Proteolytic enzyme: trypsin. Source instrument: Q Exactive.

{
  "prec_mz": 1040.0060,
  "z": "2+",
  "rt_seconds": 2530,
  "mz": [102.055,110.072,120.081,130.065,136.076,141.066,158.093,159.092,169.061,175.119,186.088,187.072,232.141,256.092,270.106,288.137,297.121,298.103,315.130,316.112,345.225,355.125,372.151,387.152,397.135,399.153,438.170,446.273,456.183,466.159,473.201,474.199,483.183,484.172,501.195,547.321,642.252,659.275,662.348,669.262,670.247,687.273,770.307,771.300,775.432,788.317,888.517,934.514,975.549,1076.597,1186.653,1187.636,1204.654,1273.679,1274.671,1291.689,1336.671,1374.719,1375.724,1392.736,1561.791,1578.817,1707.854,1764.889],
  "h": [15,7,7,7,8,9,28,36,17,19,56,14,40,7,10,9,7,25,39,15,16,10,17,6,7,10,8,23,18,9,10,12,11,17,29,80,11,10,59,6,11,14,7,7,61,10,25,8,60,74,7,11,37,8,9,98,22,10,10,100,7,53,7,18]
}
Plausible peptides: {"NAEGEWTSQTSIIDTTIGR": "very strong, 99%"}
Matched intensity: 90%
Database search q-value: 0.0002
Precursor neutral mass: 2077.997 Da
Order not shown by the fragments: N1-A2
Fragment matches:
* 102.06 = Imm-E
* 158.09 = a2
* 159.09 = Imm-W
* 169.06 = b2-NH3
* 175.12 = y1
* 186.09 = b2
* 187.07 = int. EG
* 232.14 = y2
* 288.14 = int. WT
* 297.12 = b3-H2O
* 298.10 = b3-NH3
* 315.13 = b3
* 316.11 = int. EGE
* 345.23 = y3
* 355.13 = b4-NH3
* 372.15 = b4
* 387.15 = int. AEGE
* 446.27 = y4
* 473.20 = a5
* 474.20 = int. GEWT
* 483.18 = b5-H2O
* 484.17 = b5-NH3
* 501.20 = b5
* 547.32 = y5
* 659.28 = a6
* 662.35 = y6
* 669.26 = b6-H2O
* 670.25 = b6-NH3
* 687.27 = b6
* 770.31 = b7-H2O
* 771.30 = b7-NH3
* 775.43 = y7
* 788.32 = b7
* 888.52 = y8
* 975.55 = y9
* 1076.60 = y10
* 1186.65 = y11-H2O
* 1187.64 = y11-NH3
* 1204.65 = y11
* 1273.68 = y12-H2O
* 1274.67 = y12-NH3
* 1291.69 = y12
* 1374.72 = y13-H2O
* 1375.72 = y13-H2O isotope
* 1392.74 = y13
* 1561.79 = y14-NH3
* 1578.82 = y14
* 1707.85 = y15
* 1764.89 = y16